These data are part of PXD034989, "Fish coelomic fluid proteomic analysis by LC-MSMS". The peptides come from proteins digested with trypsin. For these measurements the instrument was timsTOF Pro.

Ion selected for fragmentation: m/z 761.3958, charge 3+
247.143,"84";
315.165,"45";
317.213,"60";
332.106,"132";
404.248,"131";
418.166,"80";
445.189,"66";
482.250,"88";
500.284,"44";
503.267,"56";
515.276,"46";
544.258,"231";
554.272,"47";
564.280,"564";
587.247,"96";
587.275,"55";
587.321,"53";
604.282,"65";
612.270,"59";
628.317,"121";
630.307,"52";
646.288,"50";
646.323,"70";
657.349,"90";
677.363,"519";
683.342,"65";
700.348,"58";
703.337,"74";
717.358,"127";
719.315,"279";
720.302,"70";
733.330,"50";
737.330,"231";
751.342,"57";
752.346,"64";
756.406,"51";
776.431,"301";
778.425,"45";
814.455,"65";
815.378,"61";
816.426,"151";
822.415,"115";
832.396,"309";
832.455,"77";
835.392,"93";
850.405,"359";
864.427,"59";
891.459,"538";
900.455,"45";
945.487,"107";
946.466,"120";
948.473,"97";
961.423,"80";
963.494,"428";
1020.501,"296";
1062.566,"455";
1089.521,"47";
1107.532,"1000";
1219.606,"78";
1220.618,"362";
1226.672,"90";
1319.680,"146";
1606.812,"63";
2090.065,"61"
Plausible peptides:
1. VFAMSNSLIVISEDVLC(+57.02)SAVK | near certain
Theoretical neutral mass: 2281.1698 Da
Error: -1.8 ppm
Matched intensity: 70%
Cleavages seen: 13 of 20
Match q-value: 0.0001
Protein: Complement C3 (LOC115208541, A0A674BNZ7)
Precursor neutral mass: 2281.166 Da
Fragment assignments: b2 at 247.143 | int. NSL at 315.165 | y3 at 317.213 | int. SED at 332.106 | y4 at 404.248 | int. ISED at 445.189 | y10^2 at 554.272 | y5 at 564.280 | y6 at 677.363 | b7-H2O at 719.315 | b7-NH3 at 720.302 | b7 at 737.330 | y7 at 776.431 | a8 at 822.415 | b8-H2O at 832.396 | b8 at 850.405 | y8 at 891.459 | b9-H2O at 945.487 | b9-NH3 at 946.466 | b9 at 963.494 | y9 at 1020.501 | b10 at 1062.566 | y10-H2O at 1089.521 | y10 at 1107.532 | y11 at 1220.618 | y12 at 1319.680